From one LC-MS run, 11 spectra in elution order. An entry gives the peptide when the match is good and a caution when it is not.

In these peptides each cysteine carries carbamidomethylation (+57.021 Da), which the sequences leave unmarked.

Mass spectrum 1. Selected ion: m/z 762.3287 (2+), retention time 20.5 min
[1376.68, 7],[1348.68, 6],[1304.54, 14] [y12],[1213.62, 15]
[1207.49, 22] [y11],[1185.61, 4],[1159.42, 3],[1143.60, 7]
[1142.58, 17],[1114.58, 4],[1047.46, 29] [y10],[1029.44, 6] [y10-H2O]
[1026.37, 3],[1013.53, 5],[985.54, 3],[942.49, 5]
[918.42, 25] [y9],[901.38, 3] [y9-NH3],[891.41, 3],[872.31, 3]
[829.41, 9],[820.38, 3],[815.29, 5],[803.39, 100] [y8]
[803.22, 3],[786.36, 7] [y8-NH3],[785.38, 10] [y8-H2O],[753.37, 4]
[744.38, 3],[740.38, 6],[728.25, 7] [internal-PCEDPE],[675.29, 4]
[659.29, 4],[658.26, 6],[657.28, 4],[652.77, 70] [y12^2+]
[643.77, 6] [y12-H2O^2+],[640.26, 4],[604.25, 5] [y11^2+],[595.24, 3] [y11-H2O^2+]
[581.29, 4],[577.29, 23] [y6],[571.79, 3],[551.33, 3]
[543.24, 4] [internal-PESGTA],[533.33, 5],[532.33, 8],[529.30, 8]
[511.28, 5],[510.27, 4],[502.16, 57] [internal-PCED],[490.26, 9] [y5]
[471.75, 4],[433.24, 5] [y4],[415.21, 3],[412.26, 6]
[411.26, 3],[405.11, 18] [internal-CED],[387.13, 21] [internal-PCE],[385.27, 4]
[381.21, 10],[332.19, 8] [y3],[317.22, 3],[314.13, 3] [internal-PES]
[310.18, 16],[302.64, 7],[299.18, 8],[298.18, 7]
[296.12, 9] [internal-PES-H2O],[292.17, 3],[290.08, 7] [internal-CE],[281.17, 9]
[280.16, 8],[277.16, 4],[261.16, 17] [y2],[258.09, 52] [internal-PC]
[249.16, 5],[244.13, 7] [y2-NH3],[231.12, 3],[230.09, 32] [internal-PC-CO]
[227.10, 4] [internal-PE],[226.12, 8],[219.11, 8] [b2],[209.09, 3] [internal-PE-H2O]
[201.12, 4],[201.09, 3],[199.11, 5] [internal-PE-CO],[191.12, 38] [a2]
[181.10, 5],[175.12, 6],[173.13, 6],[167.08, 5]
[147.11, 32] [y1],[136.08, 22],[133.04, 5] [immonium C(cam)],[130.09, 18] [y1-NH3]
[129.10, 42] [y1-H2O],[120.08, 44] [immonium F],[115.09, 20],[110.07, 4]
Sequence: AFPCEDPESGTANK selected as M+1 (firm, 99%)
Monoisotopic mass: 1521.6406 Da
From protein: Expressed conserved protein (EmuJ_000573000, A0A068Y567)
Protein positions: 456-469

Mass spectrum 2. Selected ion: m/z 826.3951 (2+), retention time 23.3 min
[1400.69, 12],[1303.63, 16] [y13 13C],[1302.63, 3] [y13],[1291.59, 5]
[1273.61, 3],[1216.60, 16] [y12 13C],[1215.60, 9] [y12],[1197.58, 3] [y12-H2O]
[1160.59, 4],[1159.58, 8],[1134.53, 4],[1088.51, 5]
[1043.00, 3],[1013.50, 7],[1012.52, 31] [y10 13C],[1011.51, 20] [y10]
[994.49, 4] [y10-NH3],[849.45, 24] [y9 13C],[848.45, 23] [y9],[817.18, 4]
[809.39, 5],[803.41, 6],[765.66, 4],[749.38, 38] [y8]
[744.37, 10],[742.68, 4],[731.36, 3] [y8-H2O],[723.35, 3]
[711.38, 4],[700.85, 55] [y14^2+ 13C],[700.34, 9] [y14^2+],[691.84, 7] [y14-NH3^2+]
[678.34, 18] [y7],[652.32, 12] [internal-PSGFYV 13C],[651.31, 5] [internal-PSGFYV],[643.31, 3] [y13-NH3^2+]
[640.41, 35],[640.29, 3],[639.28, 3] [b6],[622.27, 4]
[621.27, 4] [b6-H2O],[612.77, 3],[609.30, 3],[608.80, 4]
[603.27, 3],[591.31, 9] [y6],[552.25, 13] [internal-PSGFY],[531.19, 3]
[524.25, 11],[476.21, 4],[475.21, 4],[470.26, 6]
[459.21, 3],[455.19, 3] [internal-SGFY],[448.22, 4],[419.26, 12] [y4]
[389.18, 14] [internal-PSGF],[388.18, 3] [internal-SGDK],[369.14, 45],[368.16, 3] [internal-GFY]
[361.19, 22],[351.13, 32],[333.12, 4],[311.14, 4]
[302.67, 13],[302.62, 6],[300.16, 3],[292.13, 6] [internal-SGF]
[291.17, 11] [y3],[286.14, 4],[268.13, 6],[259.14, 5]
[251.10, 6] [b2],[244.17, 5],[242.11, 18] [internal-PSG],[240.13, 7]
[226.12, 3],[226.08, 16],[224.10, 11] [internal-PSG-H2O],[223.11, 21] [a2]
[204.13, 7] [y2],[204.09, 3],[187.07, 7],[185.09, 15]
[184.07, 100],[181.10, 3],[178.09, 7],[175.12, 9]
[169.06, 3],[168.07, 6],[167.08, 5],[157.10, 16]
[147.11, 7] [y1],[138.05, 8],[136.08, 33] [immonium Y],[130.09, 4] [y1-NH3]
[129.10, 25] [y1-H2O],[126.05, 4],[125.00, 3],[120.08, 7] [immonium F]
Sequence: YSPSGFYVASGDKSGK selected as M+2 (firm, 99%)
Monoisotopic mass: 1648.7733 Da
From protein: Actin interacting protein 1 (EmuJ_000994400, A0A068YBR6)
Protein positions: 66-81

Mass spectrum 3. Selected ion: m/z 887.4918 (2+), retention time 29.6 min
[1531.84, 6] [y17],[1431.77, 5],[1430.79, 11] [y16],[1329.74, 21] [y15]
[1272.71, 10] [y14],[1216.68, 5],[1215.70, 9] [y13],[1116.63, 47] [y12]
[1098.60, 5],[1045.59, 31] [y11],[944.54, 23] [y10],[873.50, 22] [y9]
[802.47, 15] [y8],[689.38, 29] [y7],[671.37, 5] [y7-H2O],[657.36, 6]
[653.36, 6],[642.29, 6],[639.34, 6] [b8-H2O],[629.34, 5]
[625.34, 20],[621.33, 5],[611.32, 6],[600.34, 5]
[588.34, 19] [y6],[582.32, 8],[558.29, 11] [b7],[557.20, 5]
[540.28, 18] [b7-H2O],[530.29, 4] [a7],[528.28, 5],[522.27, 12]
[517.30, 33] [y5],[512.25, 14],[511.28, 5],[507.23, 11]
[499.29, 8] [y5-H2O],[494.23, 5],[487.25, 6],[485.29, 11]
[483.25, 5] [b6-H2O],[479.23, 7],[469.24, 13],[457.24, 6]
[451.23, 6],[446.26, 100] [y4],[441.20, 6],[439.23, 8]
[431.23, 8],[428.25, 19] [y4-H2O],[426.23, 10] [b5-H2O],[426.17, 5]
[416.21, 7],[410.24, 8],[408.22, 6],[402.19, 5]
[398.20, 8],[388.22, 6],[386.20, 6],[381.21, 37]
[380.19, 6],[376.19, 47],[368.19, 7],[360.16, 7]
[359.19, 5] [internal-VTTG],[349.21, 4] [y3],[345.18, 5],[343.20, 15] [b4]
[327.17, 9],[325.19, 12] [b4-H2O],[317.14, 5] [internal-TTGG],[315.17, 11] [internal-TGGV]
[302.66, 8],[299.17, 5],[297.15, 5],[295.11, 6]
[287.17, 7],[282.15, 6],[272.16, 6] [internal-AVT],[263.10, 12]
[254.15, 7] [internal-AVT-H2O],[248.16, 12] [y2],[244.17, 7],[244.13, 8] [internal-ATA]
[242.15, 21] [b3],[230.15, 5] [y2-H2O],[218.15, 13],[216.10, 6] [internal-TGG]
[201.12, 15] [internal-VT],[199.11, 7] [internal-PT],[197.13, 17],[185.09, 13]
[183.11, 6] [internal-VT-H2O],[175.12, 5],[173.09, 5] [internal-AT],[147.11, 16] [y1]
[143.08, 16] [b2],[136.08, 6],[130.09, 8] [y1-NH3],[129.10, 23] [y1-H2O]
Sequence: AAVTTGGVATAALTAAPTTK selected as M+1 (firm, 99%)
Monoisotopic mass: 1771.9680 Da
From protein: Hydroxymethylglutaryl-CoA synthase (EmuJ_000283100, A0A068XUR4)
Protein positions: 275-294

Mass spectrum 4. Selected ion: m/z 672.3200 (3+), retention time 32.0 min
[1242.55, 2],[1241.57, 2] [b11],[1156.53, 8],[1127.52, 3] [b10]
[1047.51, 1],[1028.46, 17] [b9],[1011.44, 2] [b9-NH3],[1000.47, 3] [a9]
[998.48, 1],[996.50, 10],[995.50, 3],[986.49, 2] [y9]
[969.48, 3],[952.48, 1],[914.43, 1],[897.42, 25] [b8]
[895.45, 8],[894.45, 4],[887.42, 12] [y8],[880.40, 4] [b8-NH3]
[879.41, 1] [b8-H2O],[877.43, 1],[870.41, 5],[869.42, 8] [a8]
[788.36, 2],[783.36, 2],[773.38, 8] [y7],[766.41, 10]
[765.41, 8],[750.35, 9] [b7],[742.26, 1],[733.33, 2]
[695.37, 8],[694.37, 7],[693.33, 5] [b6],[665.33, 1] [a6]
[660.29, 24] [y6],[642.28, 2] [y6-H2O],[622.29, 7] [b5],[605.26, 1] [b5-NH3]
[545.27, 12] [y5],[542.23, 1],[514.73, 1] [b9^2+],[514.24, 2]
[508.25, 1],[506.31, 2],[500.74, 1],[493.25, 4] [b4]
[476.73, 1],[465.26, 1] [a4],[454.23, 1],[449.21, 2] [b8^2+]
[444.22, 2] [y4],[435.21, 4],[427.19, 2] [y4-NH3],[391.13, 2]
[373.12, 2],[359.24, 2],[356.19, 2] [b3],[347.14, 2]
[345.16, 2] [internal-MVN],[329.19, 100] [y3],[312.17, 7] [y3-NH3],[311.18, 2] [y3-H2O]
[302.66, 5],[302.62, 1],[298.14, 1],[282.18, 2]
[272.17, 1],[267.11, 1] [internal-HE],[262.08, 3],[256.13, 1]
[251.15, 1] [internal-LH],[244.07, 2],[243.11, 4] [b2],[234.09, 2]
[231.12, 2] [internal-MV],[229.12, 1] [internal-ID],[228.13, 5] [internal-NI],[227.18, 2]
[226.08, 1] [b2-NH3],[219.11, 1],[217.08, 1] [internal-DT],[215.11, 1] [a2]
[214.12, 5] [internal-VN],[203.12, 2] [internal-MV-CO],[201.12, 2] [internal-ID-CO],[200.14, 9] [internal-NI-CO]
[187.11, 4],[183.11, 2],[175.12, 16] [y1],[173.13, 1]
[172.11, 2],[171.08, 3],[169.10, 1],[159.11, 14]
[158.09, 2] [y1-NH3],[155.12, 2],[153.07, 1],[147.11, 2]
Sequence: NQLHEAGFMVNIDTDPGR selected as M+1 (firm, 99%)
Monoisotopic mass: 2012.9374 Da
From protein: threonine--tRNA ligase (EmuJ_000375800, A0A068Y0I8)
Protein positions: 636-653

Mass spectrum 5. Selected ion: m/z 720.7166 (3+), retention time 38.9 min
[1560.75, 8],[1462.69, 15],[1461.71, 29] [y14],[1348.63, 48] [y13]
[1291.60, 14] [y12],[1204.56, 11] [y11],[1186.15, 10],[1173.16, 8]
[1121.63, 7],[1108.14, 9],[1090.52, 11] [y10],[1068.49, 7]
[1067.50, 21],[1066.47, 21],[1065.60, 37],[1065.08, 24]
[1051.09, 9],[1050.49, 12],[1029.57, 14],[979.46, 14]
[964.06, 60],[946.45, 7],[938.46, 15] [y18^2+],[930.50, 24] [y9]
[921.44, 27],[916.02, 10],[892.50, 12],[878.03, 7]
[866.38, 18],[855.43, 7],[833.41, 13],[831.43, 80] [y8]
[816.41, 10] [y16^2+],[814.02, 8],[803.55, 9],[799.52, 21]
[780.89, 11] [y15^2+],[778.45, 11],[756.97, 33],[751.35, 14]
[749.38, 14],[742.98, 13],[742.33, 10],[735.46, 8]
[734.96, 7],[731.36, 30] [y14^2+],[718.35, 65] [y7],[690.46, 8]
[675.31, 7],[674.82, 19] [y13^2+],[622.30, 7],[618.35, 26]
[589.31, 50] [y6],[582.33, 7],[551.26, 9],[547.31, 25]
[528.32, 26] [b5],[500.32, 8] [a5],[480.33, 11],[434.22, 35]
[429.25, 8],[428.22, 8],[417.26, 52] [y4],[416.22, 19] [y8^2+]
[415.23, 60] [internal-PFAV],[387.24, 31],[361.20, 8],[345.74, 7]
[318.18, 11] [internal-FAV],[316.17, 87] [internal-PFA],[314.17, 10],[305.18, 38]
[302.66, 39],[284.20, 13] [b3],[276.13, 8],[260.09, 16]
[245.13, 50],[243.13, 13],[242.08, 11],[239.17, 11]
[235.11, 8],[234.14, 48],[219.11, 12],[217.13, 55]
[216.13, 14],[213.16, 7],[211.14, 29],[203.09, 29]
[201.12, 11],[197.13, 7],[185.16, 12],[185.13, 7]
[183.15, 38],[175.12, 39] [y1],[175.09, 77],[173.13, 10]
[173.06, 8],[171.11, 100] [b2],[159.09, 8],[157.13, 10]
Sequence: AVLPFAVIGSNCVIEGDGGKR selected as M+1 (firm, 99%)
Monoisotopic mass: 2158.1205 Da
From protein: Septin 4 (EmuJ_000220300, A0A087W162)
Protein positions: 290-310

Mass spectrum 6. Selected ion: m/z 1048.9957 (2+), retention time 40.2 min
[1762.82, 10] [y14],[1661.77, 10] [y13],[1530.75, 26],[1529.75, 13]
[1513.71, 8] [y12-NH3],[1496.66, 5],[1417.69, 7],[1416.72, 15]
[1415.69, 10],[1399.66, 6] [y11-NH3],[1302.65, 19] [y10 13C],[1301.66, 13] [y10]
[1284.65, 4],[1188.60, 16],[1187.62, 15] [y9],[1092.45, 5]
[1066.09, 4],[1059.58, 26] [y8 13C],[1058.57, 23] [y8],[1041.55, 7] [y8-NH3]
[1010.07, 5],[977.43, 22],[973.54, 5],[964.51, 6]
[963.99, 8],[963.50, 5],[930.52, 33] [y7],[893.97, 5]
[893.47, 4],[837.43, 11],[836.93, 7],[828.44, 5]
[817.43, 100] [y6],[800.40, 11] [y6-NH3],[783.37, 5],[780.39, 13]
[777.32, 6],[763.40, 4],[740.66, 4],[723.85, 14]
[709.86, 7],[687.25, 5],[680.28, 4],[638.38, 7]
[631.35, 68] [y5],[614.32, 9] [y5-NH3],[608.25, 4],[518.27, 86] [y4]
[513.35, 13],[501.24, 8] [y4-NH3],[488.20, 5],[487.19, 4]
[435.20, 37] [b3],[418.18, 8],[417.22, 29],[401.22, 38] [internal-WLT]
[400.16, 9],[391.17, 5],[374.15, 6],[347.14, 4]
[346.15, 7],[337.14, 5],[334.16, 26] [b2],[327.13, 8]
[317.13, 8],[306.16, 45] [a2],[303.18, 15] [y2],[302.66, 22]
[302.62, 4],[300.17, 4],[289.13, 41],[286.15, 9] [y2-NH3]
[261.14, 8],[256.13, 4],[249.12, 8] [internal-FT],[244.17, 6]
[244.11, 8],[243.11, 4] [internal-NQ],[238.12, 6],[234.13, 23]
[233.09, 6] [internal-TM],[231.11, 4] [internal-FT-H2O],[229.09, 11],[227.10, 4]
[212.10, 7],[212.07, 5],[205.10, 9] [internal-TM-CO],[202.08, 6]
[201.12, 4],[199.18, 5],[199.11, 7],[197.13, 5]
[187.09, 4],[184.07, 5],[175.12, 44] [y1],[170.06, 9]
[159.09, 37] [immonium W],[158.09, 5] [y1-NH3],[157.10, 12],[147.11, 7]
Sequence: WFTMNN(+0.98)NEQIWLTNQR selected as M+1 (speculative, 30%); alternatively WFTMNNN(+0.98)EQIWLTNQR selected as M+1 (speculative, 20%); alternatively WFTMNNNEQIWLTNQR selected as M+2 (speculative, 20%); alternatively WFTMN(+0.98)NNEQIWLTNQR selected as M+1 (speculative, 15%)
Deamidation and a 13C precursor both add about 1 Da.
From protein: Ectonucleotide pyrophosphatase:phosphodiesterase (EmuJ_001135700, A0A068YFN2)
Protein positions: 134-149

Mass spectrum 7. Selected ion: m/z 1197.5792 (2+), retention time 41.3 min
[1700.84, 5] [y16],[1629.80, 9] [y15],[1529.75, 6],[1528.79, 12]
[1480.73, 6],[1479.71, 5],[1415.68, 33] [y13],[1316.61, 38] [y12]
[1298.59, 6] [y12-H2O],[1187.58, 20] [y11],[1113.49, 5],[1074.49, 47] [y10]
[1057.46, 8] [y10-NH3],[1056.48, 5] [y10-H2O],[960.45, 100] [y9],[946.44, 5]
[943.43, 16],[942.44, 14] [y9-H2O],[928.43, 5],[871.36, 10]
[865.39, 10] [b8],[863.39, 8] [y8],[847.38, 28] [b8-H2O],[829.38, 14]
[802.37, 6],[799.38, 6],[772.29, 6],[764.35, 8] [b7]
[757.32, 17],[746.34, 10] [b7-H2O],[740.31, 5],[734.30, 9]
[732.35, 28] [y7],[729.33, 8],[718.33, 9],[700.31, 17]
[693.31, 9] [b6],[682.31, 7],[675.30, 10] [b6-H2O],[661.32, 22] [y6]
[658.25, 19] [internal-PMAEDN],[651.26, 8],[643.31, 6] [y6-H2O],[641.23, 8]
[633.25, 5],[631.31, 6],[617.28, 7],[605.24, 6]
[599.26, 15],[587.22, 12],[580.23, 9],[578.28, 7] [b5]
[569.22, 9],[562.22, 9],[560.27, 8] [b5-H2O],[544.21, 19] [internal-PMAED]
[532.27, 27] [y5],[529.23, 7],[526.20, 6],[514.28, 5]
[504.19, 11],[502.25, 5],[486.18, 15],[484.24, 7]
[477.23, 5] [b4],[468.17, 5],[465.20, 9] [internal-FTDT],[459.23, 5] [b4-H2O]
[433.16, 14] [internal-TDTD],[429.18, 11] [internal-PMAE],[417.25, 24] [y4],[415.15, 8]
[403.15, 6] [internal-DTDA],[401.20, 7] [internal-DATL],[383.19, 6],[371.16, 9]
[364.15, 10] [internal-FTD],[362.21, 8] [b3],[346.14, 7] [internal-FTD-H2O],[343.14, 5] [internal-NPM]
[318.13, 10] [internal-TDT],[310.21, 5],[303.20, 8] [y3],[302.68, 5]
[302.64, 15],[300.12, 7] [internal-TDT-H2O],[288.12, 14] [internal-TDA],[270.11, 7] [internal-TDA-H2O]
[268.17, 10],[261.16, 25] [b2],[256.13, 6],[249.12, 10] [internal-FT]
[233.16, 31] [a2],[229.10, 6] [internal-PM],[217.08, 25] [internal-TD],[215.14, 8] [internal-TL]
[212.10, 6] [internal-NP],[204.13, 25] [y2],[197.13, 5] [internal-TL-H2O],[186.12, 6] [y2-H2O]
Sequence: LFTDTDATLVEINPMAEDNVGK selected as M+1 (firm, 99%)
Monoisotopic mass: 2392.1468 Da
From protein: Succinate--CoA ligase [ADP-forming] subunit beta, mitochondrial (EmuJ_000519200, A0A068XZR5)
Protein positions: 221-242

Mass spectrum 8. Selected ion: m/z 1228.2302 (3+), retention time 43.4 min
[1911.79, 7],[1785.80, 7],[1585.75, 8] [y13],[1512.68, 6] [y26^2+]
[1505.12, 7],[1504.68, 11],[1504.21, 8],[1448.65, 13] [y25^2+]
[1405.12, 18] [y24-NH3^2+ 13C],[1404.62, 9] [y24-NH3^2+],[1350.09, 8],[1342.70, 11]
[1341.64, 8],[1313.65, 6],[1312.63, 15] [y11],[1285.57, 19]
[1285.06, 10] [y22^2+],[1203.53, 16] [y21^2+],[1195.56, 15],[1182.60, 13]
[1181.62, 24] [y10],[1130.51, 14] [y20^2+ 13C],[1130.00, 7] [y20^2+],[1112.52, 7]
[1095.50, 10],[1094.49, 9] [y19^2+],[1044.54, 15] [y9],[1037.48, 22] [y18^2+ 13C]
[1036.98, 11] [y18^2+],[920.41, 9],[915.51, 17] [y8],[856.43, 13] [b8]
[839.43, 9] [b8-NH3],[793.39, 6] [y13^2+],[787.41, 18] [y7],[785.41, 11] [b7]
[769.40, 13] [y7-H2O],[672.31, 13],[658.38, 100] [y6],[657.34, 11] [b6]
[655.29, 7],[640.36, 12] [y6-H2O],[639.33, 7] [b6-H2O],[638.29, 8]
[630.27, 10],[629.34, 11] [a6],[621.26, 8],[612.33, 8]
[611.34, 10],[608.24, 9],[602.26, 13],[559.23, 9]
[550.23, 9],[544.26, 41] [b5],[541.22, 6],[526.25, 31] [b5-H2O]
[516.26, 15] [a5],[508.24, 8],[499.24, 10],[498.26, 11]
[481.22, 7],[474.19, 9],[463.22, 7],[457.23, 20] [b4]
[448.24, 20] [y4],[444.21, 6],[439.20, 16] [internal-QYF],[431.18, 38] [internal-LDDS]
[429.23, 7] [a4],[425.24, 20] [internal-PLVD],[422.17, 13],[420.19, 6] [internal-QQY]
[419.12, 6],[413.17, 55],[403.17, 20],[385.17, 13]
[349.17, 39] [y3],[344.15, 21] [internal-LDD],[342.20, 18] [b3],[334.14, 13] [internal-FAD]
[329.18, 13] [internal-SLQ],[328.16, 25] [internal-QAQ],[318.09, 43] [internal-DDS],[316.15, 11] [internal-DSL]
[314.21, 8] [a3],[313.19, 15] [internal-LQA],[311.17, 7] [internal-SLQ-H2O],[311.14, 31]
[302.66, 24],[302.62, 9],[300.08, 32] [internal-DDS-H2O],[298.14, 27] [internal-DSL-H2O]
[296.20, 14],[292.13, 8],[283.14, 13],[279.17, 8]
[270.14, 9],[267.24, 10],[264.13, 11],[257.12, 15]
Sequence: LLDDSLQAQQYFADASEAESWMHEKEPLVDSK selected as M+2 (good, 85%)
Monoisotopic mass: 3679.6988 Da
From protein: Spectrin alpha actinin (EmuJ_000151600, A0A087VZH0)
Protein positions: 901-932

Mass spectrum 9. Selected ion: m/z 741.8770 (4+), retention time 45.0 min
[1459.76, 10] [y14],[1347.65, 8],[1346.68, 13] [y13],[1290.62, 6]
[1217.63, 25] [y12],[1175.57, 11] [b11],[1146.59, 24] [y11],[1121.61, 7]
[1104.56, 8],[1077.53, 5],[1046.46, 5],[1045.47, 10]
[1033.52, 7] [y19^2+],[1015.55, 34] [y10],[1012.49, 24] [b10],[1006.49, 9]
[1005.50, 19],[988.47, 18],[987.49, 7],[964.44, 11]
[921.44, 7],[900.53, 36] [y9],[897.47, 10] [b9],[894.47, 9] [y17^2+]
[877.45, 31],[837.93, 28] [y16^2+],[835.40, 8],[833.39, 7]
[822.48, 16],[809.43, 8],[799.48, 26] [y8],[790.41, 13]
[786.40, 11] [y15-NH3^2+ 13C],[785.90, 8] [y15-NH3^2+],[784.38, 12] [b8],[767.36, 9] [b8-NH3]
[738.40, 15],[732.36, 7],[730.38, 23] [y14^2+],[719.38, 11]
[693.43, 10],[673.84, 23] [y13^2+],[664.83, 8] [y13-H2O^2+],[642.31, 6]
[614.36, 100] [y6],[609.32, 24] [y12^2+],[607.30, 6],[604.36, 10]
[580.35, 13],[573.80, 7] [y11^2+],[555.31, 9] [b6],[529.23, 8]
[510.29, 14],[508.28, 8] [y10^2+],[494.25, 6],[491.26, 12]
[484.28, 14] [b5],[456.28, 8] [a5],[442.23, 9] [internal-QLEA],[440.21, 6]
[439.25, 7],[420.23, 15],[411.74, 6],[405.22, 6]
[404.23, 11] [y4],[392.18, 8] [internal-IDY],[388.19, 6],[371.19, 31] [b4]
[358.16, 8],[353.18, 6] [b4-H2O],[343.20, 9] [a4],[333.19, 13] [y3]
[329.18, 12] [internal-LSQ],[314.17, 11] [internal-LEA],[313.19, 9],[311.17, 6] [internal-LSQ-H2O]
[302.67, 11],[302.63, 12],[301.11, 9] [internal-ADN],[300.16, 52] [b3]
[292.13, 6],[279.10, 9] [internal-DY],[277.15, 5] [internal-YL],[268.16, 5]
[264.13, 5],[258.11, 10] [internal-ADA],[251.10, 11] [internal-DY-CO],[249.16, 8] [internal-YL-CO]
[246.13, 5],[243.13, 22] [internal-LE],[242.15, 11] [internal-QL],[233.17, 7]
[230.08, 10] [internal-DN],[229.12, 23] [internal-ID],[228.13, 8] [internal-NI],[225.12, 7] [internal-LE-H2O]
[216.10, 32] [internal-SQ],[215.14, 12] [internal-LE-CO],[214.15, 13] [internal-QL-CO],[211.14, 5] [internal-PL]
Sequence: LADALADNIDYLSQLEAMDTGKPLASAR selected as M+2 (firm, 99%)
Monoisotopic mass: 2961.4754 Da
From protein: Aldehyde dehydrogenase mitochondrial (EmuJ_000389100, A0A068Y3K4)
Protein positions: 80-107

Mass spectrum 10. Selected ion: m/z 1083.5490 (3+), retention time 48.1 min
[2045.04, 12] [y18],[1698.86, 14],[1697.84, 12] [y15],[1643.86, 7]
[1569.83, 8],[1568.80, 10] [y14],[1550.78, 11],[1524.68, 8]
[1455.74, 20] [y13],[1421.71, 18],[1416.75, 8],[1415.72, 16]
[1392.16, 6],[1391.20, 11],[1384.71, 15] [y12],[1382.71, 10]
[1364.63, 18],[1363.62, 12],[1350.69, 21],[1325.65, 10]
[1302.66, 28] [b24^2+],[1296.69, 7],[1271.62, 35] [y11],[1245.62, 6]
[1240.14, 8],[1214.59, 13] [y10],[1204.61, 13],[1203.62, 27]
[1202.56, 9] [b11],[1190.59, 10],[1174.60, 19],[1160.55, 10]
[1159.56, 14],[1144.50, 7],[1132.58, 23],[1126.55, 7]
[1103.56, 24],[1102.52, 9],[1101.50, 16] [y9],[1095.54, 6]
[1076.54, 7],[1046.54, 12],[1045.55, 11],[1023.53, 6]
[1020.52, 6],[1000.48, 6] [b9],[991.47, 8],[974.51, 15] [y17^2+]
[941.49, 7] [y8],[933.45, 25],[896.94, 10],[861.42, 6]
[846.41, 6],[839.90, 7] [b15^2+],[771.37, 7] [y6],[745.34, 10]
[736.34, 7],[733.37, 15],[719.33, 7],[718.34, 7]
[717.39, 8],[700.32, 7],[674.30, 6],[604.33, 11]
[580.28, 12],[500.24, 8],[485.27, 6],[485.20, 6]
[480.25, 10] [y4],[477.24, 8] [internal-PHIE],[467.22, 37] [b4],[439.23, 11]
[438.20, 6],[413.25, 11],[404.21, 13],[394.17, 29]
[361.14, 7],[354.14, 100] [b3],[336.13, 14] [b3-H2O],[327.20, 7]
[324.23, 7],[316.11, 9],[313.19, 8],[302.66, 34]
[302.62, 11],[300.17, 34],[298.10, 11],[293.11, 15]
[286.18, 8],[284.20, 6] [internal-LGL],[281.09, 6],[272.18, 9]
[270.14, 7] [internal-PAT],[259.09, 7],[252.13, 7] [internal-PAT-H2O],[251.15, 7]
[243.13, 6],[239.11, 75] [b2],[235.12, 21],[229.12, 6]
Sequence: THDLPATTYMAPHIELALGLCGIQYFTGR selected as M+2 (good, 90%)
Monoisotopic mass: 3245.6002 Da
From protein: phosphoglucomutase (alpha-D-glucose-1,6-bisphosphate-dependent) (EmuJ_000943900, A0A068YB15)
Protein positions: 542-570

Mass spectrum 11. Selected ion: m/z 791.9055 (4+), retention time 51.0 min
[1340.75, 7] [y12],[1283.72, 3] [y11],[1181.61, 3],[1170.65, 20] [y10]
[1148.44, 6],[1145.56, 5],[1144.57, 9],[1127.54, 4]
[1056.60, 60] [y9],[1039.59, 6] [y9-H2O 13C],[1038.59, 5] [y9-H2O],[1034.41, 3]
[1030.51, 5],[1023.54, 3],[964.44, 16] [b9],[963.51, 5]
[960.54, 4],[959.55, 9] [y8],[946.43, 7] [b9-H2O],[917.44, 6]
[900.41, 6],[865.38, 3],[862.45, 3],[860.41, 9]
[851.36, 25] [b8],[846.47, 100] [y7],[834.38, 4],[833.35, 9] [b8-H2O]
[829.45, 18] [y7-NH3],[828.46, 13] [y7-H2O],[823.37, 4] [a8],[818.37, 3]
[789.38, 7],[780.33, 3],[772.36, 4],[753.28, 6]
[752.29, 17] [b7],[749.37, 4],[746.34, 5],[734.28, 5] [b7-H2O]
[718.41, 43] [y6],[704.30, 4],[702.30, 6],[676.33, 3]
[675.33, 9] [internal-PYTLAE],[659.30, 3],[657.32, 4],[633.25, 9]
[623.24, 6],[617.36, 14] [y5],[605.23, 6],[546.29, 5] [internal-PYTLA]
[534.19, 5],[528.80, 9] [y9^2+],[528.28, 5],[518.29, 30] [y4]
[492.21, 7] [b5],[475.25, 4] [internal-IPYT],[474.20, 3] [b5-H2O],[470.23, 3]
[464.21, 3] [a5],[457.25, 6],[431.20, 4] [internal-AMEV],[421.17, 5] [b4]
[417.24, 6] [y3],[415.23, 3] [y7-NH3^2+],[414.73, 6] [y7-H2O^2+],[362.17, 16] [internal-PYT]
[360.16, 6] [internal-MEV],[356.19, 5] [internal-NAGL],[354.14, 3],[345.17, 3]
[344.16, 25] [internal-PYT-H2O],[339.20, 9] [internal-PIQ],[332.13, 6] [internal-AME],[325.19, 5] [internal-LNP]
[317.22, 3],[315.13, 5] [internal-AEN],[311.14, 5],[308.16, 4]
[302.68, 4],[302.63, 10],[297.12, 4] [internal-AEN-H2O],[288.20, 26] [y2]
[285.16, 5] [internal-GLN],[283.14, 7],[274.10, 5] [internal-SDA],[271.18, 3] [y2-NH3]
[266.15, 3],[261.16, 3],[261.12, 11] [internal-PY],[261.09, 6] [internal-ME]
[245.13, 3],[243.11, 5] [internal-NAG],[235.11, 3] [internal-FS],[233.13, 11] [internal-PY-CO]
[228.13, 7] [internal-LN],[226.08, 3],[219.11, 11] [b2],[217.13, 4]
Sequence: AFSDAMEVIPYTLAENAGLNPIQTVTELR selected as M+1 (good, 95%)
Monoisotopic mass: 3162.5907 Da
From protein: T-complex protein 1 subunit delta (EmuJ_000909400, A0A068YGI4)
Protein positions: 441-469

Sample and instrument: The sample originates from Echinococcus multilocularis. Experimental condition: material: metacestode vesicle tissue; method: nanoLC C18, Q Exactive, data-dependent label-free. For digestion, trypsin was used. Fragmentation technique: HCD.